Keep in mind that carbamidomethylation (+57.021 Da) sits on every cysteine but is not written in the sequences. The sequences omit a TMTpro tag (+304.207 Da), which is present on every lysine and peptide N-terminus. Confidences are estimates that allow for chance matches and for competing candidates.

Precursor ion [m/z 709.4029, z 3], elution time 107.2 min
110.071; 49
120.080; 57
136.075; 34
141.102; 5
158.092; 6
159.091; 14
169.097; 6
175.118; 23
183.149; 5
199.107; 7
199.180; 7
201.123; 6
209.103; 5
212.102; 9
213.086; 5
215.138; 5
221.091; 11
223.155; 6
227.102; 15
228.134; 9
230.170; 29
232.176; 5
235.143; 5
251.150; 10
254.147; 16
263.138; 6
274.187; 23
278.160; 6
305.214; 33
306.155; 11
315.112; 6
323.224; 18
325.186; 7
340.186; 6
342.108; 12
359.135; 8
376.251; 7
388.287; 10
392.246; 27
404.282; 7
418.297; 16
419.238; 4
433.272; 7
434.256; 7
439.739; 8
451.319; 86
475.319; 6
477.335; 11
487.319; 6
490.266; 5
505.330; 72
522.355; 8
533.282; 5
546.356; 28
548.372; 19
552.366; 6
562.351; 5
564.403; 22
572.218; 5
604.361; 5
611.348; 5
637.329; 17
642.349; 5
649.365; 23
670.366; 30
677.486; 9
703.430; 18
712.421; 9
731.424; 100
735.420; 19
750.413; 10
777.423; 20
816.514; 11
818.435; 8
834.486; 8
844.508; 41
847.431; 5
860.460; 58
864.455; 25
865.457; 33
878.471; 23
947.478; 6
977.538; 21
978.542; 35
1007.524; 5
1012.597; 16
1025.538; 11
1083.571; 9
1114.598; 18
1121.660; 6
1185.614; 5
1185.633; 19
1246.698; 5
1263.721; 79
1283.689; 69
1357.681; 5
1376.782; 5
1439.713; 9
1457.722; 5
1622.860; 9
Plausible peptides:
1. SLPEIPAHLNIFSEVR (prob. 99%)
Mods: only the fixed ones | Formula: C91[13C]7H157N23[15N]2O27 | Error: +0.6 ppm | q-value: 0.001 | Protein match: Mediator of RNA polymerase II transcription subunit 14 (Med14, A2ABV5) | Location: 792-807 | Protein's organism: Mus musculus | Neutral mass: 2125.187 Da | Residues whose order the peaks leave open: P3-E4, S13-E14
Peak identities:
- 731.424: b4+
- 505.330: b2+
- 120.080: Imm-F
- 110.071: Imm-H
- 844.508: b5+
- 305.214: intact tag
- 392.246: b1+
- 864.455: y7+
- 274.187: y2+
- 175.118: y1+
- 977.538: y8+
- 1185.633: y10+
- 703.430: a4+
- 1114.598: y9+
- 637.329: y5+
- 1012.597: b7+
- 306.155: int. PAH
- 816.514: a5+
- 477.335: a2+
- 750.413: y6+
- 158.092: y1-NH3+
- 340.186: int. LPE
- 487.319: b2-H2O+
- 533.282: int. PAHLN
- 490.266: y4+
- 847.431: y7-NH3+
- 1376.782: b10+
- 419.238: int. IPAH

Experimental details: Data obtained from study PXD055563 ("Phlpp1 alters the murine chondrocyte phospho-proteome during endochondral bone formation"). The biological material was derived from Mus musculus. Recorded for this sample: material: chondrocytes; extract: total protein (unenriched); fraction: 12. Digestion was done with trypsin. Recorded on Orbitrap Fusion Lumos.